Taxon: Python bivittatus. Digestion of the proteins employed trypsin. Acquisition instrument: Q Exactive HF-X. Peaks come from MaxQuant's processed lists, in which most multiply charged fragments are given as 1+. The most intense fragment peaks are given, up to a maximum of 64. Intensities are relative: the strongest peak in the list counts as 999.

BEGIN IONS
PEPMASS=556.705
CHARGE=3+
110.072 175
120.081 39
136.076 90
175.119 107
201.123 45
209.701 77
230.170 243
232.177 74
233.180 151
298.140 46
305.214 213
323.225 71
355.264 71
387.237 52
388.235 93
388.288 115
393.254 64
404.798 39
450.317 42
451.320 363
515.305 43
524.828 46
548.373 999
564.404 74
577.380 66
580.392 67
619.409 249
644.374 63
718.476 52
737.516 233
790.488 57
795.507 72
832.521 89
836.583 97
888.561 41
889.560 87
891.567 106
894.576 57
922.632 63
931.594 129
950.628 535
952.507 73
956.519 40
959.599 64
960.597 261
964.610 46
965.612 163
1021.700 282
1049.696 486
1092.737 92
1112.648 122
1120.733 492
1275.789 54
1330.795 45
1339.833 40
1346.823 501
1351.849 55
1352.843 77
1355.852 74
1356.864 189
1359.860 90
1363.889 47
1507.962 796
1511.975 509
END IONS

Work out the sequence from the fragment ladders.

Precursor m/z = 556.705, charge = 3+, neutral mass = 1667.093 Da.

Reading from the C-terminal end, the y series starts at water plus a proton (19.018):
y1 451.320: +432.302 = K(+304.21)
y2 548.373: +97.053 = P
y3 619.409: +71.036 = A
y4 718.476: +99.067 = V
y5 832.521: +114.045 = N
y6 931.594: +99.073 = V
Intact peptide (MH+) less the final y ion: 736.51 = K(+304.21) with the terminal +304.21

b series, reading in from the N-terminus, initial value a proton (1.007):
b1 737.516: +736.509 = K(+304.21) with the terminal +304.21
b2 836.583: +99.067 = V
b3 950.628: +114.045 = N
b4 1049.696: +99.068 = V
b5 1120.733: +71.037 = A
Remainder from the last b ion to MH+ minus water: 529.36 = maybe K(+304.21) + P; order not shown

(+304.21)-K(+304.21)VNVAPK(+304.21), calculated mass 1667.092 Da, is the peptide that was matched.

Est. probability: 99%
Marked peaks: whole tag at 305.214 | y1 at 451.320 | y2 at 548.373 | y3 at 619.409 | y4 at 718.476 | b1 at 737.516 | y5 at 832.521 | b2 at 836.583 | a3 at 922.632 | y6 at 931.594 | b3 at 950.628 | a4 at 1021.700 | b4 at 1049.696 | a5 at 1092.737 | b5 at 1120.733